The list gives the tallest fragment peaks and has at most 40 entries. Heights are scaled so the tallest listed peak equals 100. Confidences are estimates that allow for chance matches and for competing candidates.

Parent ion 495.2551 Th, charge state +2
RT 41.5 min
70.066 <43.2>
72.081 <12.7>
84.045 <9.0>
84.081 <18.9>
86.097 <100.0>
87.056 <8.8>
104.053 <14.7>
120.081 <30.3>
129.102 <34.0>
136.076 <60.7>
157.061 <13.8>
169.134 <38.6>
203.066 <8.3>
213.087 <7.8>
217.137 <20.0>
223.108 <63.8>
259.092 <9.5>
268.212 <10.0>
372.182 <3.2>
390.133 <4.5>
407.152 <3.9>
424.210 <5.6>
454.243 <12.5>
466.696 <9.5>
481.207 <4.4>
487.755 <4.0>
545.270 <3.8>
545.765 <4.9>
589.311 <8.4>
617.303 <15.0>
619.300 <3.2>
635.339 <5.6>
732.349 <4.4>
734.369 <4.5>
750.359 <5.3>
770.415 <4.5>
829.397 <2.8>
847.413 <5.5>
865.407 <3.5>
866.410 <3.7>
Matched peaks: none made
Sequence: not identified
Measured neutral mass: 988.496 Da

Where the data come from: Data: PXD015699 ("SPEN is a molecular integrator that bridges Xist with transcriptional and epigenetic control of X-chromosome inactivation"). Organism of origin: Mus musculus. Recorded for this sample: material: nuclear extract; extract: GFP-trap immunoprecipitate. Protease used: trypsin. Fragment spectra were generated by HCD and measured on Q Exactive HF-X.